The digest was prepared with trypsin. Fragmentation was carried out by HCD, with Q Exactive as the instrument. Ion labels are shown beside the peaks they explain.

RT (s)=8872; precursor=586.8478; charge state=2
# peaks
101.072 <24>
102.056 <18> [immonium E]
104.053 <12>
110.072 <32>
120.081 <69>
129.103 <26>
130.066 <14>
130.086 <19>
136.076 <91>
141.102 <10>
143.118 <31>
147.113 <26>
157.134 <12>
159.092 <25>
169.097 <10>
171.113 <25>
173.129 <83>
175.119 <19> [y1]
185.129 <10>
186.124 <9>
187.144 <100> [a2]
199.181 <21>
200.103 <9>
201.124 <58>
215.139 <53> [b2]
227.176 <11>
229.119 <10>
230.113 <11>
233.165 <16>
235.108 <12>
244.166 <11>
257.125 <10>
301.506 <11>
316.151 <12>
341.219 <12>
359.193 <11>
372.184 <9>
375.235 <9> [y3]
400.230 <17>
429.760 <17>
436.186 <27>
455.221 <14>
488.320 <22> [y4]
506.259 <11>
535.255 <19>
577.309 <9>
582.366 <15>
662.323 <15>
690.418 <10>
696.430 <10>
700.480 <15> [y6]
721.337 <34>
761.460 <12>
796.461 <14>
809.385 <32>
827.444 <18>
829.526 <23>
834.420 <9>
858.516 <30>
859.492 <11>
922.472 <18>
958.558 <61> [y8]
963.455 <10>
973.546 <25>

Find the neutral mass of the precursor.
The neutral mass is 1171.681 Da, from (m/z − 1.00728) × 2.

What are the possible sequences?
TLEELVILSR (very high, 99%)